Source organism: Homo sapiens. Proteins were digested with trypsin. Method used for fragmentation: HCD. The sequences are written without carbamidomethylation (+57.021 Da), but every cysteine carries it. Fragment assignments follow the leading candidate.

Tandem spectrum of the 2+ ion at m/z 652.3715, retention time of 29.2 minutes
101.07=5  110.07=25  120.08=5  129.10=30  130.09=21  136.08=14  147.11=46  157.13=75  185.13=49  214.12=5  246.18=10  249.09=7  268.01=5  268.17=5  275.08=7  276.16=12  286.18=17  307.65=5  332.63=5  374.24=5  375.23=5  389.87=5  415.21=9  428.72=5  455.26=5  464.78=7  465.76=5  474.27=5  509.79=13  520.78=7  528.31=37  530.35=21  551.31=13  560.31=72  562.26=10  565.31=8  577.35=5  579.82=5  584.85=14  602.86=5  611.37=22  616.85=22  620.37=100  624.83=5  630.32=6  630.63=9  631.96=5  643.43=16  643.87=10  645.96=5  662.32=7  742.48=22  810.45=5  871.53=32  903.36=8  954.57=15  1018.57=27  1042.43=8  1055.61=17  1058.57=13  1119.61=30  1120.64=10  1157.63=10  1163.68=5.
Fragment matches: {"147.11": "y1", "246.18": "y2", "374.24": "y3", "530.35": "y4", "643.43": "y5", "742.48": "y6", "871.53": "y7", "1018.57": "y8", "509.79": "y8^2+", "1119.61": "y9", "560.31": "y9^2+", "616.85": "y10^2+", "185.13": "b2", "286.18": "b3", "562.26": "b5", "465.76": "b8^2+", "1058.57": "b9", "1157.63": "b10", "129.10": "y1-18", "130.09": "y1-17", "954.57": "y8-64", "528.31": "y9-64^2+", "551.31": "y9-18^2+", "584.85": "y10-64^2+", "268.17": "b3-18", "415.21": "b4-18", "520.78": "b9-18^2+", "157.13": "a2", "620.37": "precursor-64^2+", "643.87": "precursor-17^2+", "249.09": "internal TM[Oxidation]", "101.07": "imm. Q"}
Assignment: ALTM[Oxidation]EVIRQVK
Chance of being right: 99%
PTMs: oxidation on M4
Elemental formula: C56H102N16O17S
Mass error: -3.5 ppm
Protein: NF-kappa-B inhibitor alpha (NFKBIA, P25963)
Residues: 88-98
Protein's organism: Homo sapiens